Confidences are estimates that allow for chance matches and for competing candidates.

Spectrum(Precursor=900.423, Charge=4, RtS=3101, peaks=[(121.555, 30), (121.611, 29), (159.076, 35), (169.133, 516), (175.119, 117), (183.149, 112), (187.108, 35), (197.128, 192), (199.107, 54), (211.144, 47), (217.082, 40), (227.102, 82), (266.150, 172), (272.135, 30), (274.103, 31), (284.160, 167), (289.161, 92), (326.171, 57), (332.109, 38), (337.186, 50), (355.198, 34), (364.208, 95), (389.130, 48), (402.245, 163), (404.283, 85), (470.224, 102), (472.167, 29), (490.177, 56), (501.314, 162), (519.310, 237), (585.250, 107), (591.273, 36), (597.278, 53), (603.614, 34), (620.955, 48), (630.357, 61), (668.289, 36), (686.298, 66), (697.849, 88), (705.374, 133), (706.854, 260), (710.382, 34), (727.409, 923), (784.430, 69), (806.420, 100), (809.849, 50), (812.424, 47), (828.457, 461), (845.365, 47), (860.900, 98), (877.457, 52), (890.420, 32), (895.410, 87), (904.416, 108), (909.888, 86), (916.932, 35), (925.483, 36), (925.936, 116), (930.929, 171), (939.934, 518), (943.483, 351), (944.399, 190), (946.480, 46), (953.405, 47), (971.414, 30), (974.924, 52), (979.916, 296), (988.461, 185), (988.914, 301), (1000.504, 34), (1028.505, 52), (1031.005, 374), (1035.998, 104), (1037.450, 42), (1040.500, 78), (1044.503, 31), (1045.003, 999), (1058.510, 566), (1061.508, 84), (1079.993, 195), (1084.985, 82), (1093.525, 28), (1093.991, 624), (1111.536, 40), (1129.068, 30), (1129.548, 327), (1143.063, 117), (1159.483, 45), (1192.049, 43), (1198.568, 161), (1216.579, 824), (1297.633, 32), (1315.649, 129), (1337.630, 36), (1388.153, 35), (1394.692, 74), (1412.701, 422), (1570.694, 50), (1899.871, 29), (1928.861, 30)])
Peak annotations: internal SA = 159.08; internal PV-CO = 169.13; y1 = 175.12; internal PL-CO = 183.15; internal VS = 187.11; internal PV = 197.13; internal TP = 199.11; internal PL = 211.14; internal SE = 217.08; internal PE = 227.10; internal PVS-H2O = 266.15; y2-NH3 = 272.14; internal SAD = 274.10; internal PVS = 284.16; y2 = 289.16; internal PEV = 326.17; internal DSE = 332.11; internal PVSA = 355.20; y6(2+) = 364.21; internal SADD = 389.13; y3 = 402.25; b1 = 404.28; internal PVSAD = 470.22; y4 = 501.31; b2 = 519.31; internal PVSADD = 585.25; y5 = 630.36; y13-H2O(2+) = 697.85; b4 = 705.37; y13(2+) = 706.85; y6-NH3 = 710.38; y6 = 727.41; b5 = 806.42; b12(2+) = 809.85; y7 = 828.46; b13(2+) = 845.37; b14-H3PO4(2+) = 860.90; b6 = 877.46; b15-H3PO4(2+) = 904.42; b14(2+) = 909.89; b16-H3PO4(2+) = 939.93; y8 = 943.48; b15-H2O(2+) = 944.40; b7-H3PO4 = 946.48; b15(2+) = 953.41; b16-H2O(2+) = 979.92; b17-H3PO4(2+) = 988.46; b16(2+) = 988.91; b17(2+) = 1037.45; y9-H2O = 1040.50; b18-H3PO4(2+) = 1045.00; y9 = 1058.51; b8-H3PO4 = 1061.51; b18-H2O(2+) = 1084.99; b19-H3PO4(2+) = 1093.53; b18(2+) = 1093.99; y10-H2O = 1111.54; y10 = 1129.55; b20-H3PO4(2+) = 1143.06; b8 = 1159.48; b20(2+) = 1192.05; y11-H2O = 1198.57; y11 = 1216.58; y12-H2O = 1297.63; y12 = 1315.65; y13-H2O = 1394.69; y13 = 1412.70
Candidate peptides:
1. [+304.2071]-VDGETAS[+79.9663]DSESRAESAPLPVSADDTPEVLNR (confidence 0.95)
Formula: C139[13C]7H238N39[15N]2O62P
Calculated mass: 3597.6644 Da
Backbone bonds with an ion: 25 of 30
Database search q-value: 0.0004
From protein: Phosphatidate cytidylyltransferase 2 (CDS2, O95674)
Measured neutral mass: 3597.663 Da

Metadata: Organism(s): Homo sapiens. The sample: run type: fraction series; extract: Fe-NTA phosphopeptide enrichment; fraction: 17. Proteolysis was carried out with trypsin. Instrument: Orbitrap Ascend (fragmentation by HCD).